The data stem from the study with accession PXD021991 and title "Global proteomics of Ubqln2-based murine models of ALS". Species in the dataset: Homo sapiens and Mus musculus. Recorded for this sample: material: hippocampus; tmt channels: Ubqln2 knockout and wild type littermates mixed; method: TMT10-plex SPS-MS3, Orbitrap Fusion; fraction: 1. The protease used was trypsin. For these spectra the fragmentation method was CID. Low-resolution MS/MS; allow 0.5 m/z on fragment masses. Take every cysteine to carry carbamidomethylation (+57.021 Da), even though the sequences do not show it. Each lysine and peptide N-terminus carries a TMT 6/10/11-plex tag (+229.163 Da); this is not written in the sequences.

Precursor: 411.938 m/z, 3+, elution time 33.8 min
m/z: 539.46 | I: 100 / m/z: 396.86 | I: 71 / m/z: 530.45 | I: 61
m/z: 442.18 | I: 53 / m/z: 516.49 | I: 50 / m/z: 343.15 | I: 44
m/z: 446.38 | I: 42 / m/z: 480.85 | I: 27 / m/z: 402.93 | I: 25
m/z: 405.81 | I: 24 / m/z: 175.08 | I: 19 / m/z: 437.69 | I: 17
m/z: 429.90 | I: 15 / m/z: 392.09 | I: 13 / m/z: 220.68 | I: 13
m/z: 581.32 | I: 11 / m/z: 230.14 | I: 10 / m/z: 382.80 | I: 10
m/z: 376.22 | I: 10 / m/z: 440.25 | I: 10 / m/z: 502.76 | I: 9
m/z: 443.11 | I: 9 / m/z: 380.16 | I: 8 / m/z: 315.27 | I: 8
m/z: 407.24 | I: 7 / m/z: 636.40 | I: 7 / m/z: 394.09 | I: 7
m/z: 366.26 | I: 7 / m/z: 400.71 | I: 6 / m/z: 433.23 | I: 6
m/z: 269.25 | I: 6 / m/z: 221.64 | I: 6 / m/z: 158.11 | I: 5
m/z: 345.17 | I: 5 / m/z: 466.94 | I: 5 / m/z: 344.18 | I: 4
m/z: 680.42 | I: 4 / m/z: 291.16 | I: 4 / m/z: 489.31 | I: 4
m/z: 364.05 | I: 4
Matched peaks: y(1)-NH3 = 158.11; y(1) = 175.08; a(1) = 315.27; b(1) = 343.15; y(3) = 345.17; b(5)(2+) = 396.86; b(2) = 440.25; y(4) = 442.18; y(4) 13C = 443.11; y(8)(2+) = 446.38; b(7)(2+) = 480.85; b(8)(2+) = 530.45; y(5)-NH3 = 581.32; b(4) = 636.40
Best hit: LPPVRPAVR
Probability correct: 0.99
Mods: only the fixed ones; Calculated monoisotopic mass: 1232.7920 Da; Protein match: Kelch domain-containing protein 3 (Klhdc3, Q8VEM9); Protein positions: 59-67; Organism: Mus musculus; Residues the ladder does not order: P3-V4